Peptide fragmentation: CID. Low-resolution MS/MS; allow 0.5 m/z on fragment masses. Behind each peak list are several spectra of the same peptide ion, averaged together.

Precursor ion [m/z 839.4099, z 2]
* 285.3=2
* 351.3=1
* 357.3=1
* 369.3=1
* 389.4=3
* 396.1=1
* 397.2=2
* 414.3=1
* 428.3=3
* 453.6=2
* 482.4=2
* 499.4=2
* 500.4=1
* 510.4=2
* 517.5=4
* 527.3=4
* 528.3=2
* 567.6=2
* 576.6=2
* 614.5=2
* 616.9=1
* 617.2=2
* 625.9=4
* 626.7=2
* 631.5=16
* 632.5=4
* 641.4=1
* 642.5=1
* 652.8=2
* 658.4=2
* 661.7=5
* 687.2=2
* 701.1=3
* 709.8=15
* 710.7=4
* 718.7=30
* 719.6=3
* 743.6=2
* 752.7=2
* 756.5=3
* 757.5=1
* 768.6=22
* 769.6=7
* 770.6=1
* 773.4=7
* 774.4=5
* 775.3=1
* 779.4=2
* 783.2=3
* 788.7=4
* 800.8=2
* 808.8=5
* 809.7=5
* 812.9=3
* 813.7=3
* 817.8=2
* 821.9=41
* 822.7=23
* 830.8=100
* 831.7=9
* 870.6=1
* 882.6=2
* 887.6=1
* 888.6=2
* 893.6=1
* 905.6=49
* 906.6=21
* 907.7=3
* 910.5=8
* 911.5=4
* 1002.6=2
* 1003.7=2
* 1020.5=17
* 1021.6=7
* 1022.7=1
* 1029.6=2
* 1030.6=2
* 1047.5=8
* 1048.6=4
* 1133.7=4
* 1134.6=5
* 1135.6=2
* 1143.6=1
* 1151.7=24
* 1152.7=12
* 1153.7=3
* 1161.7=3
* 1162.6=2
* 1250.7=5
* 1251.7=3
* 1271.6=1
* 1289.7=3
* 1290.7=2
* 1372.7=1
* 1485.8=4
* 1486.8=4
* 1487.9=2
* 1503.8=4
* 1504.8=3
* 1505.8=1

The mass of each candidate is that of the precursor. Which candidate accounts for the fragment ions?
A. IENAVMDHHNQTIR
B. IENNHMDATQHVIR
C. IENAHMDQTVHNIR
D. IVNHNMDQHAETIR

A: IENAVMDHHNQTIR. The b and y ions that match come to 26 for A, 7 for B, 9 for C and 6 for D.

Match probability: 99%
Fragment ions:
389.4 y3
517.5 y4
631.5 y5
768.6 y6
905.6 y7
1020.5 y8
1151.7 y9
1250.7 y10
625.9 y10²⁺
718.7 y12²⁺
783.2 y13²⁺
428.3 b4
527.3 b5
773.4 b7
910.5 b8
1047.5 b9
1161.7 b10
1289.7 b11
1503.8 b13
888.6 y7-NH3
1002.6 y8-H2O
1134.6 y9-NH3
756.5 b7-NH3
1029.6 b9-H2O
1485.8 b13-H2O
830.8 prec-H2O²⁺
632.5 y5 isotope
757.5 b7-NH3 isotope
769.6 y6 isotope
774.4 b7 isotope
906.6 y7 isotope
911.5 b8 isotope
1021.6 y8 isotope
1048.6 b9 isotope
1135.6 y9-NH3 isotope
1152.7 y9 isotope
1162.6 b10 isotope
1251.7 y10 isotope
1290.7 b11 isotope
1504.8 b13 isotope